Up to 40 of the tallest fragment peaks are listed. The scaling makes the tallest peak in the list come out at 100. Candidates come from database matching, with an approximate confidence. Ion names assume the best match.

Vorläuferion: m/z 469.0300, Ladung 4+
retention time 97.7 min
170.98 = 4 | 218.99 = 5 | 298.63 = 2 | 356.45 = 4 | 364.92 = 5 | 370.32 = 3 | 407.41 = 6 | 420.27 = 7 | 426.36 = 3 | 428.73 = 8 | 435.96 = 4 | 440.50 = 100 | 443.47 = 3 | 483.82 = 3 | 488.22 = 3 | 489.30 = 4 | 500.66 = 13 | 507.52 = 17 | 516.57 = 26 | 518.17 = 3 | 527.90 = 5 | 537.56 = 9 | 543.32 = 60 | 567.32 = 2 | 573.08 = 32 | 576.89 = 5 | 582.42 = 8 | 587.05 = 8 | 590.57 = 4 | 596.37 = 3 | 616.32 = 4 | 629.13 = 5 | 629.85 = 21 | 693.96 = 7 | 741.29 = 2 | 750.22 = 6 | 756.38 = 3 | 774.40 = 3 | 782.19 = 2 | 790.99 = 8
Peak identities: {"407.41": "y3+", "516.57": "y8++", "573.08": "y9++", "629.85": "y10++", "750.22": "y12++", "500.66": "y12+++", "543.32": "y13+++", "587.05": "y14+++", "488.22": "b4+", "616.32": "b5+", "507.52": "y8-H2O++", "218.99": "a2+"}
Best match: DMKLKLIEPLRELFK
Probability correct: 99%
PTMs: none | Formula: C87H149N21O22S | Monoisotopic mass: 1872.0907 Da | Precursor mass error: +0.1 ppm | Share of listed intensity explained: 48% | Bond coverage: 8 of 14 | From protein: GMP synthase [glutamine-hydrolyzing] (gua2, Q9P772) | Organism: Schizosaccharomyces pombe | Precursor neutral mass: 1872.091 Da

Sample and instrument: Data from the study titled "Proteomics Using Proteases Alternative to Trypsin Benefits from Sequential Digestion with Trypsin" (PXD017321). Species of origin: Schizosaccharomyces pombe OY26. Instrument: LTQ Orbitrap Elite (fragmentation by CID). Fragment m/z values are accurate only to about 0.5.